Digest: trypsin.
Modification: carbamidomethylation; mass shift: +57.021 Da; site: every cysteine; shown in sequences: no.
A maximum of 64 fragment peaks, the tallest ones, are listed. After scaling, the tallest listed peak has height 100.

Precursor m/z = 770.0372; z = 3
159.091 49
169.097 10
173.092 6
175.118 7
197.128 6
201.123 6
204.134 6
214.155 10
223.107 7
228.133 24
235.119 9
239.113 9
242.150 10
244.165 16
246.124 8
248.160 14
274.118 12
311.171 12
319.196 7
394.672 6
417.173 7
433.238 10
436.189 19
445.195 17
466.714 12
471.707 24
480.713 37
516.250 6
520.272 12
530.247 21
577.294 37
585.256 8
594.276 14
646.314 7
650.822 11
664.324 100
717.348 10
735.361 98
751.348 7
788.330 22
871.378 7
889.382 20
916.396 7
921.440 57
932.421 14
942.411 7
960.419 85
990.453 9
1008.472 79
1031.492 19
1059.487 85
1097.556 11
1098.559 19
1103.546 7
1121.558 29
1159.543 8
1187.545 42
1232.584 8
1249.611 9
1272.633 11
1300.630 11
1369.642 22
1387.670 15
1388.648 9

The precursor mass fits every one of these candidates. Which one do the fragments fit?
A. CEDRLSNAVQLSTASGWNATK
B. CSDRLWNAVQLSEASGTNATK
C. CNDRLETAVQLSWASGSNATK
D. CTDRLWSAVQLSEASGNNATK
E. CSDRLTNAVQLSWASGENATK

Chosen: C (CNDRLETAVQLSWASGSNATK). Matched b and y ions per candidate: 3 for A, 5 for B, 24 for C, 4 for D and 4 for E.

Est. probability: 0.99
Peak assignments: [(664.324, "y(7)"), (735.361, "y(8)"), (960.419, "b(8)"), (1059.487, "b(9)"), (1008.472, "y(10)"), (921.440, "y(9)"), (159.091, "immonium W"), (1187.545, "b(10)"), (577.294, "y(6)"), (480.713, "b(8)^2"), (1121.558, "y(11)"), (228.133, "int(VQ)"), (471.707, "b(8)-18^2"), (1369.642, "b(12)-18"), (788.330, "b(6)"), (530.247, "b(9)^2"), (889.382, "b(7)"), (1031.492, "a(9)"), (436.189, "b(7)-18^2"), (445.195, "b(7)^2"), (1387.670, "b(12)"), (932.421, "a(8)"), (248.160, "y(2)"), (594.276, "b(10)^2"), (274.118, "int(SW)"), (520.272, "y(5)"), (1272.633, "a(11)"), (1300.630, "b(11)"), (650.822, "b(11)^2"), (433.238, "y(4)"), (214.155, "int(QL-28)"), (717.348, "y(8)-18"), (242.150, "int(QL)"), (1249.611, "y(12)"), (246.124, "int(SW-28)"), (1232.584, "y(12)-17"), (1159.543, "a(10)"), (871.378, "b(7)-18"), (319.196, "y(3)"), (646.314, "y(7)-18"), (942.411, "b(8)-18"), (1103.546, "y(11)-18"), (173.092, "int(TA)"), (394.672, "b(6)^2"), (201.123, "int(LS)")]